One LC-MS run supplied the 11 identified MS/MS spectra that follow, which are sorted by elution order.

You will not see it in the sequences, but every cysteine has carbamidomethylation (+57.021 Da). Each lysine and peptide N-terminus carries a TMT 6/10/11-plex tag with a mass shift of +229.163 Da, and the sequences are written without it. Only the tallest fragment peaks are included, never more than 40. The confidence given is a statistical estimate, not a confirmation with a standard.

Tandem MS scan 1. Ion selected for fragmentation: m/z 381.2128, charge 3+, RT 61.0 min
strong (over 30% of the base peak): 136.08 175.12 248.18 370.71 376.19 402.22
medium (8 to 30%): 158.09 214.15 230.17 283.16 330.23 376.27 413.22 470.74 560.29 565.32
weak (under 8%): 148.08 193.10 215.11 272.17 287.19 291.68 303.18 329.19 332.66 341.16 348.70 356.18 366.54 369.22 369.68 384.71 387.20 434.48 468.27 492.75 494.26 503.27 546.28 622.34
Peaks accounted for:
y1-17: 158.09
y1: 175.12
whole tag: 230.17
y2: 272.17
y5-17^2+: 283.16
b1: 287.19
y5^2+: 291.68
y3: 329.19
y7^2+: 370.71
b2: 402.22
y4-17: 468.27
b3: 503.27
b4: 560.29
y5-17: 565.32
y6-17: 622.34
Leading candidate: GDTGPRGPR [0.99]
Modified residues: only the fixed ones; Calculated monoisotopic mass: 1140.6203 Da; Error: -3.2 ppm; Bonds covered: 7 of 8; Organism: Homo sapiens; Order not shown by the fragments: P5-R6

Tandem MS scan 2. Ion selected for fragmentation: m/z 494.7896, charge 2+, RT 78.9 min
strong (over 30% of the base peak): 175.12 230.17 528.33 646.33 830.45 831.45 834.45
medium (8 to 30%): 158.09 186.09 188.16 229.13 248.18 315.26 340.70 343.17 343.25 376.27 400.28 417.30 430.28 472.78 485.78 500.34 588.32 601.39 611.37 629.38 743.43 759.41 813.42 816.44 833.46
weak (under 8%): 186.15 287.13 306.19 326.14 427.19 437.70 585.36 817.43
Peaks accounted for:
y1-17: 158.09
y1: 175.12
internal GQ: 186.09
y2-17: 229.13
whole tag: 230.17
internal GQT: 287.13
a1: 315.26
y3-17: 343.17
b1: 343.25
b2: 400.28
precursor-18^2+: 485.78
a3: 500.34
b3: 528.33
a4: 601.39
b4-18: 611.37
b4: 629.38
y6: 646.33
b5: 743.43
Leading candidate: IGQTNAR [0.99]
Modified residues: only the fixed ones; Calculated monoisotopic mass: 987.5664 Da; Error: -1.8 ppm; Bonds covered: 6 of 6; Organism: Homo sapiens; Order not shown by the fragments: none

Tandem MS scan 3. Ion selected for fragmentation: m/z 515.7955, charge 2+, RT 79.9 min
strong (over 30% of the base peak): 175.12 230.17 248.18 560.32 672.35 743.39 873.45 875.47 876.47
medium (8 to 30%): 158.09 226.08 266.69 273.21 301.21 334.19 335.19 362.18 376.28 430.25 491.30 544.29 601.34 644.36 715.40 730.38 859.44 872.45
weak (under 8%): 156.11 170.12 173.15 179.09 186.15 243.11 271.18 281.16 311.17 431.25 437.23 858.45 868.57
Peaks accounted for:
y1-17: 158.09
y1: 175.12
whole tag: 230.17
y2-17: 271.18
a1: 273.21
b1: 301.21
b2: 430.25
b3: 544.29
y5: 601.34
a4: 644.36
b4: 672.35
a5: 715.40
y6: 730.38
b5: 743.39
Leading candidate: AENQALR [0.99]
Modified residues: only the fixed ones; Calculated monoisotopic mass: 1029.5770 Da; Error: -0.5 ppm; Bonds covered: 6 of 6; Organism: Homo sapiens; Order not shown by the fragments: none

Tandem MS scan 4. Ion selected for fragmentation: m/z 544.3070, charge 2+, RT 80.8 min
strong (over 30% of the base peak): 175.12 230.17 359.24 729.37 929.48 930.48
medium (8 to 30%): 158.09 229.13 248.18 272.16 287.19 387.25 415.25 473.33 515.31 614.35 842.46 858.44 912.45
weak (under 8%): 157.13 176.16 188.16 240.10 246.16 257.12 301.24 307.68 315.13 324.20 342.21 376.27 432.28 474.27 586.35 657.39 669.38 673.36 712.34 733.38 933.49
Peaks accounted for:
y1-17: 158.09
y1: 175.12
y2-17: 229.13
whole tag: 230.17
y2: 246.16
internal QQ: 257.12
b1: 287.19
internal QAD: 315.13
y3-17: 342.21
y3: 359.24
a2: 387.25
b2: 415.25
y4: 474.27
a3: 515.31
a4: 586.35
b4: 614.35
y6: 673.36
b5-17: 712.34
b5: 729.37
b6: 842.46
Leading candidate: GQQADLAR [0.99]
Modified residues: only the fixed ones; Calculated monoisotopic mass: 1086.5985 Da; Error: +0.9 ppm; Bonds covered: 6 of 7; Organism: Homo sapiens; Order not shown by the fragments: Q3-A4

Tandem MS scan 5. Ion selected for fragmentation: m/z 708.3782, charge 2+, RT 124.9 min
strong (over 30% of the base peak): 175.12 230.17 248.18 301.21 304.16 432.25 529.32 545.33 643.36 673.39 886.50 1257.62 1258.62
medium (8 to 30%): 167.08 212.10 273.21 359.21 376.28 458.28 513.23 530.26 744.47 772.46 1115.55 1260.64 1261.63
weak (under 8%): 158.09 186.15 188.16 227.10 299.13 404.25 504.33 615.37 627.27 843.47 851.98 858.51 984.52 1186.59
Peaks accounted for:
y1-17: 158.09
y1: 175.12
internal NP: 212.10
internal PE: 227.10
whole tag: 230.17
a1: 273.21
b1: 301.21
y2: 304.16
a2: 404.25
b2: 432.25
y4-17: 513.23
y4: 530.26
b3: 545.33
y5-17: 627.27
b4: 673.39
a5: 744.47
b5: 772.46
a6: 858.51
b6: 886.50
y8: 984.52
y9: 1115.55
Leading candidate: AMLQVNPEER [0.99]
Modified residues: only the fixed ones; Calculated monoisotopic mass: 1414.7441 Da; Error: -1.6 ppm; Bonds covered: 8 of 9; Organism: Homo sapiens; Order not shown by the fragments: P7-E8

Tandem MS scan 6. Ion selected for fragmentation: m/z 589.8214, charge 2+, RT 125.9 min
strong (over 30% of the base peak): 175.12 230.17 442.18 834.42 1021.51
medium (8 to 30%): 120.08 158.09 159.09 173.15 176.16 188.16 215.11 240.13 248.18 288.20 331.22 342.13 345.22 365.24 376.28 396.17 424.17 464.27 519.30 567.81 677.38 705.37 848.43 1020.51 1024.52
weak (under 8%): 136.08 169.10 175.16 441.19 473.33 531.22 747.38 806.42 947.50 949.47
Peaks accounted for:
y1-17: 158.09
W immonium: 159.09
y1: 175.12
y2-17: 215.11
whole tag: 230.17
b1: 331.22
y3: 345.22
b3: 519.30
a4: 677.38
b4: 705.37
y6: 747.38
b5: 834.42
y7: 848.43
b6: 947.50
Leading candidate: TTSWELGR [0.99]
Modified residues: only the fixed ones; Calculated monoisotopic mass: 1177.6294 Da; Error: -1.0 ppm; Bonds covered: 7 of 7; Organism: Homo sapiens; Order not shown by the fragments: none

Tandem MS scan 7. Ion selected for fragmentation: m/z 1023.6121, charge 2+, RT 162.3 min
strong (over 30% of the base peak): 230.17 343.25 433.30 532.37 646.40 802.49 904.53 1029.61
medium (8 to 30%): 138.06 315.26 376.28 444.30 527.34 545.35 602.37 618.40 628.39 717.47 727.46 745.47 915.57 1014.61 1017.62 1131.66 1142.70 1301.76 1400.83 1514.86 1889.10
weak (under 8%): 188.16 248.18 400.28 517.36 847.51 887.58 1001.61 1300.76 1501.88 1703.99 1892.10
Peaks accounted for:
whole tag: 230.17
a1: 315.26
b1: 343.25
y1: 376.28
y2: 433.30
b2: 444.30
a3: 517.36
b3-18: 527.34
y3: 532.37
b3: 545.35
a4: 618.40
b4-18: 628.39
b4: 646.40
a5: 717.47
b5-18: 727.46
b5: 745.47
b6: 802.49
y6: 847.51
a7: 887.58
y7: 904.53
b7: 915.57
precursor-18^2+: 1014.61
y8: 1017.62
b8: 1029.61
y9: 1131.66
b9: 1142.70
b11: 1300.76
y11: 1301.76
y12: 1400.83
y13: 1501.88
b13: 1514.86
y15: 1703.99
Leading candidate: ITTTVGLNIGTVDVGK [0.99]
Modified residues: only the fixed ones; Calculated monoisotopic mass: 2045.2138 Da; Error: -2.0 ppm; Bonds covered: 14 of 15; Organism: Homo sapiens; Order not shown by the fragments: V12-D13

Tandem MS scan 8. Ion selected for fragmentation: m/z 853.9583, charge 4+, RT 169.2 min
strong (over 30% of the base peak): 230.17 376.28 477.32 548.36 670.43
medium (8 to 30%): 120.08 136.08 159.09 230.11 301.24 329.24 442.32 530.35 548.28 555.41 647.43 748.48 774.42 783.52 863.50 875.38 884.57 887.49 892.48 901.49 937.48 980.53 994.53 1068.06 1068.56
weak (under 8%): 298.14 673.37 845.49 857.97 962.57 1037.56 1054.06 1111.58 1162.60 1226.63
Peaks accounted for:
F immonium: 120.08
Y immonium: 136.08
W immonium: 159.09
internal TQ: 230.11
whole tag: 230.17
a1: 301.24
b1: 329.24
y1: 376.28
b2: 442.32
y2: 477.32
y3-18: 530.35
y3: 548.36
b3: 555.41
y4: 647.43
b4: 670.43
y5: 748.48
b5: 783.52
y6-18: 845.49
b13^2+: 857.97
y6: 863.50
b6: 884.57
b14-18^2+: 892.48
b14^2+: 901.49
y7: 962.57
b15^2+: 994.53
b16^2+: 1068.06
b16^2+ isotope: 1068.56
b17^2+: 1111.58
Leading candidate: VILDLTPNYRGENSWFSTQVDTVATK [0.99]
Modified residues: only the fixed ones; Calculated monoisotopic mass: 3411.8080 Da; Error: -1.1 ppm; Bonds covered: 18 of 25; Organism: Homo sapiens; Order not shown by the fragments: P7-N13, T18-Q19

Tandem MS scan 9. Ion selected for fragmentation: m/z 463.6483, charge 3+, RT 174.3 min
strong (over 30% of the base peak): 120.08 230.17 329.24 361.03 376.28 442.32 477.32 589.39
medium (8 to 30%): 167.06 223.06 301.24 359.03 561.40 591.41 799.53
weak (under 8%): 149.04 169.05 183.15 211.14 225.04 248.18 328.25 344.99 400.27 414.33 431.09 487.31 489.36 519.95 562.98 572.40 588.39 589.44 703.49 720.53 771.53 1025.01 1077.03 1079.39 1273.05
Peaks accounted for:
F immonium: 120.08
internal PL-28: 183.15
internal PL: 211.14
whole tag: 230.17
a1: 301.24
b1: 329.24
y1: 376.28
a2: 414.33
b2: 442.32
y2: 477.32
a3: 561.40
y3-18: 572.40
b3: 589.39
y4: 703.49
a5: 771.53
b5: 799.53
Leading candidate: VLFPLLTK [0.99]
Modified residues: only the fixed ones; Calculated monoisotopic mass: 1387.9209 Da; Error: +1.6 ppm; Bonds covered: 7 of 7; Organism: Homo sapiens; Order not shown by the fragments: none

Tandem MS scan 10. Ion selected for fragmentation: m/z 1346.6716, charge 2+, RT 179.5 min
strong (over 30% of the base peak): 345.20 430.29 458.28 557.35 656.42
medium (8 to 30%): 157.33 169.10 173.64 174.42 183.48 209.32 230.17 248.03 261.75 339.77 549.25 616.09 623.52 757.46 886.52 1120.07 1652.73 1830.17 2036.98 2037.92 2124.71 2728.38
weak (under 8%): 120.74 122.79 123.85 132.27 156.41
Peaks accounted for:
whole tag: 230.17
b1: 345.20
a2: 430.29
b2: 458.28
y4: 549.25
b3: 557.35
b4: 656.42
b5: 757.46
b6: 886.52
Leading candidate: DLVVTEVTEETVNLAWDNEMR [0.90]
Modified residues: only the fixed ones; Calculated monoisotopic mass: 2691.3265 Da; Error: +0.8 ppm; Bonds covered: 7 of 20; Organism: Homo sapiens; Order not shown by the fragments: V7-D17, N18-R21

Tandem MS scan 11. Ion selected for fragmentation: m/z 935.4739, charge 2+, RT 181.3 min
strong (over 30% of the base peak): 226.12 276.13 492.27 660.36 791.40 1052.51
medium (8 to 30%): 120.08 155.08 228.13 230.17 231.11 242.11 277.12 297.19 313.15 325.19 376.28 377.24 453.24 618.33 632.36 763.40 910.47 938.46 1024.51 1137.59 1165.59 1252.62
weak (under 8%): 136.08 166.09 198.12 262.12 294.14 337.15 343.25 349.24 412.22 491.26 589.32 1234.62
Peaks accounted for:
F immonium: 120.08
internal PG: 155.08
y1: 166.09
internal PGA: 226.12
internal NI: 228.13
whole tag: 230.17
internal SPG: 242.11
internal FN: 262.12
y2-18: 276.13
y2-17: 277.12
y2: 294.14
internal SPGA: 313.15
internal PGAV: 325.19
a1: 349.24
b1: 377.24
internal NISP: 412.22
internal PGAVQ: 453.24
b2: 492.27
b3: 589.32
y6: 618.33
a4: 632.36
b4: 660.36
a5: 763.40
b5: 791.40
a6: 910.47
b6: 938.46
a7: 1024.51
b7: 1052.51
a8: 1137.59
b8: 1165.59
b9-18: 1234.62
b9: 1252.62
Leading candidate: FDPAMFNISPGAVQF [0.99]
Modified residues: only the fixed ones; Calculated monoisotopic mass: 1868.9334 Da; Error: -0.1 ppm; Bonds covered: 11 of 14; Organism: Homo sapiens; Order not shown by the fragments: P10-V13

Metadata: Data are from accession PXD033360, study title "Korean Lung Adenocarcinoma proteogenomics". The material is from Homo sapiens. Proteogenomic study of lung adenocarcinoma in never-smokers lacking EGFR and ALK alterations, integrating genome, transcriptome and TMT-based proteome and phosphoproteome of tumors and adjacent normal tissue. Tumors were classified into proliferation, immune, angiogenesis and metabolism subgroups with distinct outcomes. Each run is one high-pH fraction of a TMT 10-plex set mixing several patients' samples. Recorded for this sample: material: lung tissue; clinical group: never-smoker lung adenocarcinoma without EGFR or ALK alteration; extract: tryptic peptides, high-pH reversed-phase fraction, global proteome; fraction: 17. The enzyme used for digestion was trypsin. The peptide ions were fragmented by HCD; the mass spectrometer was Q Exactive.